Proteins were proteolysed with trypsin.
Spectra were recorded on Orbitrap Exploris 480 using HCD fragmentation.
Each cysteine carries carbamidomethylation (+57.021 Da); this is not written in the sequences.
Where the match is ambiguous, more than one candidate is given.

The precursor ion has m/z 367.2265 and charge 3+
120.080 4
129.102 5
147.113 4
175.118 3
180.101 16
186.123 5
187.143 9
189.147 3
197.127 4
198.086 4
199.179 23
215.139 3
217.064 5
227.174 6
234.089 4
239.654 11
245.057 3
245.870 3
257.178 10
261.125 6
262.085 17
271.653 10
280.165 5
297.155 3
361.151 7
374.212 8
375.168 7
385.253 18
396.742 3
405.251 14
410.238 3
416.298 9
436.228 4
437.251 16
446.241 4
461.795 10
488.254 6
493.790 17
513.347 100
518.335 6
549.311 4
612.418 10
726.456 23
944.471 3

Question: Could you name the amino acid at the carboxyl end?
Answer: K, that is, lysine.

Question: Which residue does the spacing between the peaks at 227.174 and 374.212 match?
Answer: Delta = 147.038; match: methionine (M) with oxidation (residue mass 147.035).

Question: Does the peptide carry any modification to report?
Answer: Yes. To report: oxidation on M3.

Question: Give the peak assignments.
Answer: 129.10 y_1-H2O | 147.11 y_1 | 197.13 int. VP | 199.18 a_2 | 227.17 b_2 | 234.09 int. M[+15.9949]N-CO | 257.18 y_4++ | 261.13 int. LM[+15.9949] | 262.09 int. M[+15.9949]N | 361.15 int. M[+15.9949]NV | 374.21 b_3 | 375.17 int. LM[+15.9949]N | 405.25 y_7-CH4SO++ | 416.30 y_3 | 437.25 y_7++ | 461.80 y_8-CH4SO++ | 488.25 b_4 | 493.79 y_8++ | 513.35 y_4 | 612.42 y_5 | 726.46 y_6

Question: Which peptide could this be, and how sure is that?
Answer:
- LLM[+15.9949]NVPIRK (firm)

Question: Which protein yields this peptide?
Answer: DUF3402 domain-containing protein (farl-11, A0A1D3PCL0), residues 191 to 199.